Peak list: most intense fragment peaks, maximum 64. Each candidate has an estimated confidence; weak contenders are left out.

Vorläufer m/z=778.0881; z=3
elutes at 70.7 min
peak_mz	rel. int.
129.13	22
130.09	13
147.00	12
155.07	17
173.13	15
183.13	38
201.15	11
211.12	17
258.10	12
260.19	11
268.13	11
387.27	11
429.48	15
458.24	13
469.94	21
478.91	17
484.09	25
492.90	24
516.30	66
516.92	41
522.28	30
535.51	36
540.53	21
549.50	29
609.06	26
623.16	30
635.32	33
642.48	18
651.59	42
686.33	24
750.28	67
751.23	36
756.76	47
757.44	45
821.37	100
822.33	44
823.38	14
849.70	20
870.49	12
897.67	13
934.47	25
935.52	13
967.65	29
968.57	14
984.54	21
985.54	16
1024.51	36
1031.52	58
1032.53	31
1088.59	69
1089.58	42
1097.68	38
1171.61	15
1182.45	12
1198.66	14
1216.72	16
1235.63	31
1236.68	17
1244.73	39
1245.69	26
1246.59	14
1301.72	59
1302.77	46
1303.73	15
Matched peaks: 173.13 [a2], 183.13 [b2-18], 201.15 [b2], 258.10 [b3], 387.27 [b4-18], 492.90 [b9^2], 516.30 [y9^2 or b5-17], 522.28 [y4], 540.53 [b10-18^2], 549.50 [b10^2], 623.16 [b11^2], 635.32 [y5], 642.48 [b12-18^2], 651.59 [b12^2], 750.28 [y6], 751.23 [y6 M+1], 756.76 [b14^2], 821.37 [y7], 822.33 [y7 M+1], 849.70 [b16^2], 934.47 [y8], 935.52 [y8 M+1], 984.54 [b9], 985.54 [b9 M+1], 1031.52 [y9], 1032.53 [y9 M+1], 1088.59 [y10], 1089.58 [y10 M+1], 1097.68 [b10], 1235.63 [y11], 1236.68 [y11 M+1], 1244.73 [b11], 1245.69 [b11 M+1], 1301.72 [b12], 1302.77 [b12 M+1]
Candidate sequences:
- EAGFKRPVVLFGPIADIAM[Oxidation]ER	almost certain, 99%
Modified residues: oxidation on M19 | Theoretical neutral mass: 2331.2409 Da | Intensity explained: 68% | Bond coverage: 11 of 20 | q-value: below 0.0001 | From protein: Tight junction protein 2 (Tjp2, Q9Z0U1) | Species: Mus musculus

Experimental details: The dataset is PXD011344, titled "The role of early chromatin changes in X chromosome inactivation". The sample originates from Mus musculus. Conditions of this sample: strain: TX1072 female embryonic stem cell line or derived clone; material: embryonic stem cell nuclear extract; extract: anti-FLAG immunoprecipitation, on-bead digest. The protein sample was treated with trypsin for digestion. Acquisition details: instrument Orbitrap Fusion, fragmentation HCD. The fragment scans are low resolution (about ±0.5 m/z).